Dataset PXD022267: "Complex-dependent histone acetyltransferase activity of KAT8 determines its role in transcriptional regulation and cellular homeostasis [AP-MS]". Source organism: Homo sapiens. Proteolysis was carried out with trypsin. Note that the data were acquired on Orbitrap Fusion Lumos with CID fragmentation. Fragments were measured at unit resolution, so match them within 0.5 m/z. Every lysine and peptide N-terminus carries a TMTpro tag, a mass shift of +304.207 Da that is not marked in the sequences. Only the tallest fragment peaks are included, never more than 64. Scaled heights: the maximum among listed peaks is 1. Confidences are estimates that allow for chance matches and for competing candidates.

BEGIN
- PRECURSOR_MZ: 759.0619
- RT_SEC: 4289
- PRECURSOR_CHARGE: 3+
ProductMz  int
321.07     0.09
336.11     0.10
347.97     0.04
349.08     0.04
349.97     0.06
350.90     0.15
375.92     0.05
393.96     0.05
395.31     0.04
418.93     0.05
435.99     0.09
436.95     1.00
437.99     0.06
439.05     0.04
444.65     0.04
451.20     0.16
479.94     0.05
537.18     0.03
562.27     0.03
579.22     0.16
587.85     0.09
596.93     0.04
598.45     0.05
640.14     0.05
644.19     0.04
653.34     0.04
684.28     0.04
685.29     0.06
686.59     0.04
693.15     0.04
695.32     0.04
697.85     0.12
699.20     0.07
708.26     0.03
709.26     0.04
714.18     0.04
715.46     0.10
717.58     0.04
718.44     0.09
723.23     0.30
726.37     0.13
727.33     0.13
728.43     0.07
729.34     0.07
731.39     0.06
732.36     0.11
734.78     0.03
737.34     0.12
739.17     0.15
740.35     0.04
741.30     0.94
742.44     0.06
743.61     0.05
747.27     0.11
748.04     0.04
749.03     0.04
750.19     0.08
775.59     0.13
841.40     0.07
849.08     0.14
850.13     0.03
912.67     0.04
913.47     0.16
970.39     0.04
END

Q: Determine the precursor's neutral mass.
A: 2274.164 Da, where the mass equals 3 times (m/z − 1.00728).

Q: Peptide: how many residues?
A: 14 residues long.

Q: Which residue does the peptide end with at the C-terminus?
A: It is lysine (K).

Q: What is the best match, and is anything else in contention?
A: THM(+15.99)VVANTMEDFQK [near certain]

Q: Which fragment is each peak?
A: 451.20 y1; 579.22 y2; 726.37 y3; 841.40 y4; 970.39 y5; 587.85 b8++; 653.34 b9++; 775.59 b11++; 849.08 b12++

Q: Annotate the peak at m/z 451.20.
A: At m/z 451.20 the ion is y1, which denotes the last residue (K), charge 1+.

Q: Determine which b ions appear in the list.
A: b8, b9, b11 and b12.